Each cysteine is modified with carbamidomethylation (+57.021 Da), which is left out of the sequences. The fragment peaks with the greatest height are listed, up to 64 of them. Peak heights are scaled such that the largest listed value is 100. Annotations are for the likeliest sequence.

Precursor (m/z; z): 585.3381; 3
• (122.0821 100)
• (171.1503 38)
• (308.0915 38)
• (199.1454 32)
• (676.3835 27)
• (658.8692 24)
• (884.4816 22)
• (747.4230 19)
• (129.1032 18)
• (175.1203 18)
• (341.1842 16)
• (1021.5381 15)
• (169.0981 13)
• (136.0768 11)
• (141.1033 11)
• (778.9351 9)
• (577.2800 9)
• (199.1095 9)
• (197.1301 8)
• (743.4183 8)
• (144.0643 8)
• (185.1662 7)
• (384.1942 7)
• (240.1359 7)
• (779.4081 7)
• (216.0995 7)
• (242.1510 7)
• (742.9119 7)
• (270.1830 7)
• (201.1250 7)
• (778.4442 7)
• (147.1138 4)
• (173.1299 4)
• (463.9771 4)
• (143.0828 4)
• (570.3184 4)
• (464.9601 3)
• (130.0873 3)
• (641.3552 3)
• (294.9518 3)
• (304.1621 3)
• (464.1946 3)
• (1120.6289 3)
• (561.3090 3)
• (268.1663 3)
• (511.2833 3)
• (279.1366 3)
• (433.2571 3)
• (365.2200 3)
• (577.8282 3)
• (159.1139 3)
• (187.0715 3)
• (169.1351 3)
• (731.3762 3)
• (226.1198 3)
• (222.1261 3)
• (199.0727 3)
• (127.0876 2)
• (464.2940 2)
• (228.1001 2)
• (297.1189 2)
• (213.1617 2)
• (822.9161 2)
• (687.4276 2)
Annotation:
* 136.0768 = immonium Y
* 171.1503 = a2
* 175.1203 = y1
* 199.1454 = b2
* 240.1359 = internal-APA
* 242.1510 = internal-AVA
* 268.1663 = internal-VAP
* 270.1830 = b3
* 365.2200 = internal-PAPV
* 433.2571 = internal-PVVH
* 570.3184 = internal-PVVHH
* 641.3552 = internal-PVVHHA
* 658.8692 = y12^2+
* 676.3835 = y6
* 742.9119 = y14^2+
* 743.4183 = y14^2+ isotope
* 747.4230 = y7
* 884.4816 = y8
* 1021.5381 = y9
Assignment: VVAPAPVVHHAPAVAYR (99%)
Modifications: none | Elemental formula: C82H128N24O19 | Error: +7.8 ppm | Bond coverage: 8 of 16 | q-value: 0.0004 | Organism: Ixodes scapularis | Stretches of unproven order: P4-A5, P6-V8, P12-Y16

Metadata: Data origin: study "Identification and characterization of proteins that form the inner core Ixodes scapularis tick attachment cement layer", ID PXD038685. The study's record names Ixodes scapularis and Oryctolagus cuniculus. Recorded for this sample: extract: urea protein extract, trypsin digest. Enzymatic digestion was performed using trypsin. Instrument used: Q Exactive HF.